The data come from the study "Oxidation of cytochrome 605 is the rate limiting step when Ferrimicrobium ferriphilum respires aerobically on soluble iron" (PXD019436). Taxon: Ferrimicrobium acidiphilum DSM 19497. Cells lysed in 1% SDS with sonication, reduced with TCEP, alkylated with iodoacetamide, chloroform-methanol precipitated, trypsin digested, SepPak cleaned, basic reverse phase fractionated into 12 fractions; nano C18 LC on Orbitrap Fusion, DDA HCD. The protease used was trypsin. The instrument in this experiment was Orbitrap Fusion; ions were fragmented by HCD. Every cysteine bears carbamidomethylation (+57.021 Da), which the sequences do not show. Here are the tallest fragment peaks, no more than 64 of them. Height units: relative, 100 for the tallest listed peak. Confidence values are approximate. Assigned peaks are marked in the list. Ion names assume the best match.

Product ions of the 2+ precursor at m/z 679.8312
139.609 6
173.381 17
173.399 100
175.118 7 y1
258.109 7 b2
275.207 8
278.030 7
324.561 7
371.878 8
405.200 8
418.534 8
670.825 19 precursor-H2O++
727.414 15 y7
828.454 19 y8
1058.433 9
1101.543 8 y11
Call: QEDSATGGPDLLR
Estimated confidence: 90%
Formula: C55H91N17O23
Precursor error: +0.3 ppm
Backbone bonds with an ion: 4 of 12
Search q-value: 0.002
Peptide ends: one end was not made by the enzyme